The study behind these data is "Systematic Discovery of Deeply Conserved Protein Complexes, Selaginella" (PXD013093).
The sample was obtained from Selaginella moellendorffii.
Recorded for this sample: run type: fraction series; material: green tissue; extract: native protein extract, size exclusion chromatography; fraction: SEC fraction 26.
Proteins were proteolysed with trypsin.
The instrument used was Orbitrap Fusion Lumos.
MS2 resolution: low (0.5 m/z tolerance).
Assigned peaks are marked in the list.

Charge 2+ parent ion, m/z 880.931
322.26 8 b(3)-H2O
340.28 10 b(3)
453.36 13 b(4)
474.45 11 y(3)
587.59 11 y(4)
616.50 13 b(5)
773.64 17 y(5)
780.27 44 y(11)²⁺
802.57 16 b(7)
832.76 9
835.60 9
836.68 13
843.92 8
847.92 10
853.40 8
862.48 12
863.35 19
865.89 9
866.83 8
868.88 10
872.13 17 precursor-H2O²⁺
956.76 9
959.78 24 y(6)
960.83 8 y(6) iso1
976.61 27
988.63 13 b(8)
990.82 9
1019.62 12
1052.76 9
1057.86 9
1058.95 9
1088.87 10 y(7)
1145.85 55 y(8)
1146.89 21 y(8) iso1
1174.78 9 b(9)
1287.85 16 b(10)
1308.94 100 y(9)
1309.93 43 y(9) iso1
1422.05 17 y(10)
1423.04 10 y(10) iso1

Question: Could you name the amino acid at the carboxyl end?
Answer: Arginine (R).

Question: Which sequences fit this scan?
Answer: SDHIYGEWWLWIR
Estimated confidence: almost certain, 99%